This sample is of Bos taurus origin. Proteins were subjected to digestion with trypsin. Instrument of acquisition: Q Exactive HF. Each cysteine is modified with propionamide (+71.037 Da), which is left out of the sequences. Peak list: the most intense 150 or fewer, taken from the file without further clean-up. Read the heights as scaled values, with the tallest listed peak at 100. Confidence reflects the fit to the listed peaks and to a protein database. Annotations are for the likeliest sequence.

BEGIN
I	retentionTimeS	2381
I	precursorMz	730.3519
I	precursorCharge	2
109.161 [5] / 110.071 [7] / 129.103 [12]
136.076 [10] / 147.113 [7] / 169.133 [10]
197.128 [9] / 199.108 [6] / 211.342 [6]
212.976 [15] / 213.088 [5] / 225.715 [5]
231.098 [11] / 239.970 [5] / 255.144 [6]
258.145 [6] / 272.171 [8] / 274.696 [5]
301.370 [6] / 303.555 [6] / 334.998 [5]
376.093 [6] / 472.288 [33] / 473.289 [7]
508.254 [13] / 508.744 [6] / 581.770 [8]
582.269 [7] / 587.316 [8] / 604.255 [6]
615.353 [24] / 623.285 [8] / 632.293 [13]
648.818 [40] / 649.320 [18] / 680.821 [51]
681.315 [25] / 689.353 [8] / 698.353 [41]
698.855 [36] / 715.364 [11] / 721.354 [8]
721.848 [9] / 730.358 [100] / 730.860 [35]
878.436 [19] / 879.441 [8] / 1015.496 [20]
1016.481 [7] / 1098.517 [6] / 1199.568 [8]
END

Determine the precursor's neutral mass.
By the relation M = (m/z − 1.00728) × 2, M is 1458.689 Da.

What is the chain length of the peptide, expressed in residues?
Peptide length = 12 residues.

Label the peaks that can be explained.
730.358 → precursor++
680.821 → y(11)++
698.353 → y(6)-NH3+
648.818 → y(11)-CH4SO++
730.860 → precursor++ M+1
472.288 → y(4)+
1015.496 → y(8)+
878.436 → y(7)+
649.320 → y(11)-CH4SO++ M+1
632.293 → y(10)++
508.254 → y(8)++
715.364 → y(6)+
136.076 → imm(Y)
169.133 → a(2)+
197.128 → b(2)+
721.848 → precursor-NH3++
587.316 → y(5)+
581.770 → y(9)++
721.354 → precursor-H2O++
272.171 → y(2)+
623.285 → y(10)-H2O++
879.441 → y(7)+ M+1
582.269 → y(9)++ M+1
110.071 → imm(H)
473.289 → y(4)+ M+1
199.108 → internal-PT
255.144 → y(2)-NH3+

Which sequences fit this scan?
VPTM(+15.99)HYQDSLPR (confidence 0.99)

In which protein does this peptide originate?
Carnitine O-palmitoyltransferase 2, mitochondrial (CPT2, Q2KJB7), residues 40 to 51.